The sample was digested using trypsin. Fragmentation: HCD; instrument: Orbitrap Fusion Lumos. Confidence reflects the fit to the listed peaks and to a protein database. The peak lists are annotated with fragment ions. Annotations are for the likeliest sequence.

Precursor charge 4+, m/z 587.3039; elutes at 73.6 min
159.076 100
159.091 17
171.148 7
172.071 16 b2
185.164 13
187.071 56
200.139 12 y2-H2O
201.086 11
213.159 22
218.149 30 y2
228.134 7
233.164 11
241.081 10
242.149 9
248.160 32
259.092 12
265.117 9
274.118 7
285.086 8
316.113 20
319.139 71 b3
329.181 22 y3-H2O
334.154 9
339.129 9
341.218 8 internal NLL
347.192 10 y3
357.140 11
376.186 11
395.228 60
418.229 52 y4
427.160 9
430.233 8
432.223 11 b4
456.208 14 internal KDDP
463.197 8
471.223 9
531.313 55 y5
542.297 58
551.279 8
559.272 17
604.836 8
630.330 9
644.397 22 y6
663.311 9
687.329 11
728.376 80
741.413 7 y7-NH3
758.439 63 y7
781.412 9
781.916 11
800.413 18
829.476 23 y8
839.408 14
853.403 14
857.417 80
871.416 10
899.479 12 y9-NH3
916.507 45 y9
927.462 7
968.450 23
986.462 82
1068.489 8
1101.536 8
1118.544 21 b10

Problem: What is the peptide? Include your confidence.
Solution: NGFIQSLKDDPSQSANLLAEAK
Confidence: 0.99
Lower-ranked matches: n/a
Another precursor seems to contribute: DAEEWFFTK [z=2] - b2 at 187.071 | y2 at 248.160 | b3 at 316.113 | y3 at 395.228 | y4 at 542.297 | y5 at 728.376 | y6 at 857.417 | y7 at 986.462